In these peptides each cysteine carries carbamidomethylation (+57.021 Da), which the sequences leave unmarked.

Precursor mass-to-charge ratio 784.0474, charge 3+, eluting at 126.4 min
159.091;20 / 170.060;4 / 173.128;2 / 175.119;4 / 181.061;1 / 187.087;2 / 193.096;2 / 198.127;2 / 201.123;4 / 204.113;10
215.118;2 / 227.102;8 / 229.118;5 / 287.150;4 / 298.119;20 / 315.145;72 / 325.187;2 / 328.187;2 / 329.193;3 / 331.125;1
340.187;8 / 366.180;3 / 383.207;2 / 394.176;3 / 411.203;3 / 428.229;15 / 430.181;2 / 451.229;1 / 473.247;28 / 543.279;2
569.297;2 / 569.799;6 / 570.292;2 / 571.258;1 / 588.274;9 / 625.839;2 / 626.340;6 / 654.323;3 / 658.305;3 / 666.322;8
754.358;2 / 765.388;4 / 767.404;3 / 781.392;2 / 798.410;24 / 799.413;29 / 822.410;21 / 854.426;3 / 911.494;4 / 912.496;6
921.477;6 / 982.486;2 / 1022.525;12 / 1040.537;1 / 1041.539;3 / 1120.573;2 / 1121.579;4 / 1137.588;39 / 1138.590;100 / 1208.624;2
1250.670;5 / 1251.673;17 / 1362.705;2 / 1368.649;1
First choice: N(+0.98)LVSQDPVQCSVTVGVSQFER
Estimated confidence: probable
Elemental formula: C99H160N28O36S; Theoretical neutral mass: 2349.1271 Da; Mass error: -2.9 ppm; Explained intensity: 14%; Order taken from the database: N1-L2, S4-Q5, P7-V8, S11-V12, S17-Q18, F19-E20
Fragment assignments:
175.12,y1+
451.23,y3+
666.32,y5+
765.39,y6+
822.41,y7+
921.48,y8+
1022.53,y9+
1208.62,y11+
1368.65,y12+
229.12,b2+
328.19,b3+
543.28,b5+
658.31,b6+
854.43,b8+
982.49,b9+
201.12,a2+

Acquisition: In terms of species, the sample is from Arabidopsis thaliana. Peptides were generated by digestion with trypsin.